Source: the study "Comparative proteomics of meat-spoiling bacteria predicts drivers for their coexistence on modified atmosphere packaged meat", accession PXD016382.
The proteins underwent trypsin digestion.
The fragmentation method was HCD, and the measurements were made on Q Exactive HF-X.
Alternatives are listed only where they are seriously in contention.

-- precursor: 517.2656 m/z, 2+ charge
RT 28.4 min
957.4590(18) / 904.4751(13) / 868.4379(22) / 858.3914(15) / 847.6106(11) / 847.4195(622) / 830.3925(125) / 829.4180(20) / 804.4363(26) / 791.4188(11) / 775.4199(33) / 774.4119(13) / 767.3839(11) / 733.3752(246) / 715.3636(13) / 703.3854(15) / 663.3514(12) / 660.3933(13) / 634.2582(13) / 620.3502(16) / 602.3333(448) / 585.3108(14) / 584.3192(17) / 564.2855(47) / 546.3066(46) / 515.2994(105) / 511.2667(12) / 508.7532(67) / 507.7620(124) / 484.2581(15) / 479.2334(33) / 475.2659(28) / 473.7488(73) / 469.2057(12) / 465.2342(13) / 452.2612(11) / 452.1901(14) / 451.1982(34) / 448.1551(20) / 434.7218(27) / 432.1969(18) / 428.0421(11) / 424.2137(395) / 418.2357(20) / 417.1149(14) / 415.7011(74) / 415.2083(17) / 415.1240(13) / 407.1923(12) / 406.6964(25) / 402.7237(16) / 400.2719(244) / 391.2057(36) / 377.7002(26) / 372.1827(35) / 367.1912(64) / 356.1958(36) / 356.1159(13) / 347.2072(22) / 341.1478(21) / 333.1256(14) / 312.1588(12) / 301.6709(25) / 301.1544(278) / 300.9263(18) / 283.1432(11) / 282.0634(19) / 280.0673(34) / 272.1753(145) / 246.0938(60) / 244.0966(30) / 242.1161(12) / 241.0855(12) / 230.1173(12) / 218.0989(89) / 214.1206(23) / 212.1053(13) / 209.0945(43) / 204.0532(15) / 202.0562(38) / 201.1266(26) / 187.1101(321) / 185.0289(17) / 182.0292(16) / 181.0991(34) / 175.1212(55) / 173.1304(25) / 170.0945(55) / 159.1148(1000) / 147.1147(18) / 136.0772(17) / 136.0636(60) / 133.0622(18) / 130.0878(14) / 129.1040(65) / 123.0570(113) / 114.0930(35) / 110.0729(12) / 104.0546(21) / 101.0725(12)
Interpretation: SVNMSDKPR
ID confidence: secure
Competing matches: n/a
PTMs: none
Elemental formula: C41H72N14O15S
Calculated mass: 1032.5022 Da
Error: +13.9 ppm
Bond coverage: 8 of 8
Measured neutral mass: 1032.517 Da
Peptide ends: one end was not made by the enzyme
Residues whose order the peaks leave open: none
Assignments:
* 104.0546 = imm. M
* 159.1148 = a2+
* 175.1212 = y1+
* 187.1101 = b2+
* 214.1206 = internal VN
* 218.0989 = internal NM-CO
* 246.0938 = internal NM
* 272.1753 = y2+
* 283.1432 = b3-H2O+
* 301.1544 = b3+
* 301.6709 = y5++
* 333.1256 = internal NMS
* 367.1912 = y6++
* 400.2719 = y3+
* 415.2083 = y7-H2O++
* 415.7011 = y7-NH3++
* 424.2137 = y7++
* 432.1969 = b4+
* 448.1551 = internal NMSD
* 465.2342 = y8-NH3++
* 473.7488 = y8++
* 508.7532 = precursor-NH3++
* 515.2994 = y4+
* 584.3192 = y5-H2O+
* 585.3108 = y5-NH3+
* 602.3333 = y5+
* 634.2582 = b6+
* 715.3636 = y6-H2O+
* 733.3752 = y6+
* 830.3925 = y7-NH3+
* 847.4195 = y7+